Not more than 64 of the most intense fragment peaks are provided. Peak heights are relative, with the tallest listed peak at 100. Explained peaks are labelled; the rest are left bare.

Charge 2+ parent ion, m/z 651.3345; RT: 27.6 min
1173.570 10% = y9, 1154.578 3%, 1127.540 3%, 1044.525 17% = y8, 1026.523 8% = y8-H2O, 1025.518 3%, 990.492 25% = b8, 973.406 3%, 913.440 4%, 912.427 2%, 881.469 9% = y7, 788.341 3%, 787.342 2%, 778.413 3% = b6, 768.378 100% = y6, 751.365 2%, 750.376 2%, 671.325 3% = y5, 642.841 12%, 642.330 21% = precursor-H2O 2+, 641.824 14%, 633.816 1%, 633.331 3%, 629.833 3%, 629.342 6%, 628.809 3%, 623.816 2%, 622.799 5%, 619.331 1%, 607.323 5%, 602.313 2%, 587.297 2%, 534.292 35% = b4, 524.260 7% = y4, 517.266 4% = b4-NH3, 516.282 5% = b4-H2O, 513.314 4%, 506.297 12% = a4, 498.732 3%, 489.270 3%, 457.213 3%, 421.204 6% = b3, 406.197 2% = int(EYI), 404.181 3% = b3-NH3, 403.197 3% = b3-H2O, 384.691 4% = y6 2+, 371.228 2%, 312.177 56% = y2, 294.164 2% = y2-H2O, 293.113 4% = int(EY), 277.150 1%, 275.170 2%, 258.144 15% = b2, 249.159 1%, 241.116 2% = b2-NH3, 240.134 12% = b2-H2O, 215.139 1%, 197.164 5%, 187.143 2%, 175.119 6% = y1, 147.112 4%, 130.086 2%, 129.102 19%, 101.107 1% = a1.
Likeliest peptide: KEYIPFPDHR
Match confidence: 0.99
Modified residues: none
Formula: C61H88N16O16
Error: -1.5 ppm
Share of listed intensity explained: 73%
Cleavages seen: 8 of 9
Order taken from the database: P7-D8

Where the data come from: Sample details: run type: standard. The fragments were produced by HCD. The sample consists of synthetic peptides.